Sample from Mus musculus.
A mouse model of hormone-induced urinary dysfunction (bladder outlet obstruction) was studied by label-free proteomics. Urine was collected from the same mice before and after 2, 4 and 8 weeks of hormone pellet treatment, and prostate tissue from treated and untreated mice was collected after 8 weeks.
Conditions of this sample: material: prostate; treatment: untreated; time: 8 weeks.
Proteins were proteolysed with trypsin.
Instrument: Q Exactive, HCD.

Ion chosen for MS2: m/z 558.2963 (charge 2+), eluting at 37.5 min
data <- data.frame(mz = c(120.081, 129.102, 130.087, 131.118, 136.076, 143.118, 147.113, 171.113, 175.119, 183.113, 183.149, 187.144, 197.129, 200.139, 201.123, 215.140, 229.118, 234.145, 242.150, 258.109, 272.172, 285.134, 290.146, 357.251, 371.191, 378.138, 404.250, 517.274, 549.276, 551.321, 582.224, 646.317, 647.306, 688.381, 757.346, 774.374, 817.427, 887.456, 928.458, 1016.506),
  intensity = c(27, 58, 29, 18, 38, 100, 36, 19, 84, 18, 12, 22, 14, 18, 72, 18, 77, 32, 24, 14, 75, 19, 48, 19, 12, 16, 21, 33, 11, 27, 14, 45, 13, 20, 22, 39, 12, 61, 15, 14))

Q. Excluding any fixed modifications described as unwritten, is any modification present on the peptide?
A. No reportable modification.

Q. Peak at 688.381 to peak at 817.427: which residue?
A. Gap of 129.046 observed, consistent with residue mass 129.043 for glutamate (E).

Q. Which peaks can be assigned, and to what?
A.
* 147.11 = y1 +K
* 234.15 = y2 +S
* 404.25 = y4 +GL
* 551.32 = y5 +F
* 688.38 = y6 +H
* 817.43 = y7 +E
* 171.11 = b2 +GI
* 129.10 = y1-H2O
* 130.09 = y1-NH3
* 928.46 = y8-NH3
* 143.12 = a2
* 371.19 = internal IQE
* 120.08 = imm(F)

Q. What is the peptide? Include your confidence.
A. GIQEHFGLSK [99%]
Probably co-isolated: VELQELNDR (2+), giving y1 175.12, b2 229.12, y2 290.15, y4 517.27, y5 646.32, y6 774.37, y7 887.46, y8 1016.51